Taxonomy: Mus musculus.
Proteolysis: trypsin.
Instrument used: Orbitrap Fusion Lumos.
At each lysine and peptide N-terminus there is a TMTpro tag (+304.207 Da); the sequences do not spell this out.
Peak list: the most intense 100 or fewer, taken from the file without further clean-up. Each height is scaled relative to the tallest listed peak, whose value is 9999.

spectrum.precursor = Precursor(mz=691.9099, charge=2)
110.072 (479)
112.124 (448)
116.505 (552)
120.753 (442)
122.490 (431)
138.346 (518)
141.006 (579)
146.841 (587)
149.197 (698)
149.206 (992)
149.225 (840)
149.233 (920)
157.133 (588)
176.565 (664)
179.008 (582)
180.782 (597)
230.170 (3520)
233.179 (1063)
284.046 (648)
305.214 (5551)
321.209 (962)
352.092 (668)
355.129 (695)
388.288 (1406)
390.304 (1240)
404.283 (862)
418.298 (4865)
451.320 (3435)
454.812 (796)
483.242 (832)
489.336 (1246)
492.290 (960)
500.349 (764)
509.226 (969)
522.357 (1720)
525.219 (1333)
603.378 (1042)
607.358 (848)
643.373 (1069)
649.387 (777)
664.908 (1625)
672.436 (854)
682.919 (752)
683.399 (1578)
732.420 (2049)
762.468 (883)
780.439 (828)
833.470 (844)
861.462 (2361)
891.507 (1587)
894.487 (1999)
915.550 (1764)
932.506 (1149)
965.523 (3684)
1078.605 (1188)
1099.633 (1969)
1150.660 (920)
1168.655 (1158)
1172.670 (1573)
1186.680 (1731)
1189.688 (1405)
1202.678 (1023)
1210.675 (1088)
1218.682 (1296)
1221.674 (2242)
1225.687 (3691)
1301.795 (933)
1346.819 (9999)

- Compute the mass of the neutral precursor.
  Taking the proton mass 1.00728 off the m/z and then multiplying by 2 gives 1381.805 Da.

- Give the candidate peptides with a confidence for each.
  #1 LANEEAK (prob. 0.99)

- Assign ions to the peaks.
  305.214,intact tag
418.298,b1
965.523,y6
451.320,y1
861.462,b5
732.420,b4
894.487,y5
522.357,y2
683.399,precursor-NH3++
489.336,b2
390.304,a1
932.506,b6
603.378,b3
833.470,a5
780.439,y4